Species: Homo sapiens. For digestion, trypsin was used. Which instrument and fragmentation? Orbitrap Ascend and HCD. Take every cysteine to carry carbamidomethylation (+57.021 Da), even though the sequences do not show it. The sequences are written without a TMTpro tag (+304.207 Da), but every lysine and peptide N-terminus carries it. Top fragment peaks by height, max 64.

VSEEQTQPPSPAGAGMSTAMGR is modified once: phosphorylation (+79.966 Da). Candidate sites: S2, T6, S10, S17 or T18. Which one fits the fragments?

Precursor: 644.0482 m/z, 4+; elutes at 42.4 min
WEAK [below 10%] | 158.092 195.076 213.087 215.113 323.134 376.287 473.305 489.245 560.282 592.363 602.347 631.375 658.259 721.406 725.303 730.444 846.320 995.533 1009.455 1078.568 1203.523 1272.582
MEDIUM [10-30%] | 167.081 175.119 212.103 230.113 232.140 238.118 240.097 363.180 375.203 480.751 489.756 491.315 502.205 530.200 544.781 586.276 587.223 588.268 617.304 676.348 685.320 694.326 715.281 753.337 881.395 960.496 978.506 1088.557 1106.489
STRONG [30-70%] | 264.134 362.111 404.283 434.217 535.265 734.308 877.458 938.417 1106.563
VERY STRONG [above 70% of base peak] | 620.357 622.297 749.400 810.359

Take y15++ at 734.308, b6 at 978.506 and b7 at 1106.563: this evidence fits S10 and not T6. The assignment to S10 agrees with y6 at 622.297, y8 at 810.359 and y10 at 938.417, while the assignment to S17 does not. ion(s): b3 at 620.357, y15++ at 734.308 and b4 at 749.400 | fits: S10 | does not fit: S2. site: S10 | peptide: VSEEQTQPPS(ph)PAGAGMSTAMGR.

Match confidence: confident
Identified fragments:
mz,ion
158.09,y1-NH3
175.12,y1
212.10,int. QT-H2O
215.11,y2-NH3
230.11,int. QT
232.14,y2
362.11,int. PPS(ph)
363.18,y3
376.29,a1
404.28,b1
434.22,y4
473.31,b2-H2O
491.32,b2
530.20,int. PPS(ph)PA
535.27,y5
587.22,int. PPS(ph)PAG
588.27,y13-H3PO4++
592.36,a3
602.35,b3-H2O
620.36,b3
622.30,y6
685.32,y15-H3PO4++
721.41,a4
725.30,y15-H2O++
734.31,y15++
749.40,b4
753.34,y7
810.36,y8
877.46,b5
881.40,y9
938.42,y10
960.50,b6-H2O
978.51,b6
1009.46,y11
1078.57,a7
1088.56,b7-H2O
1106.56,b7
1272.58,y14-H3PO4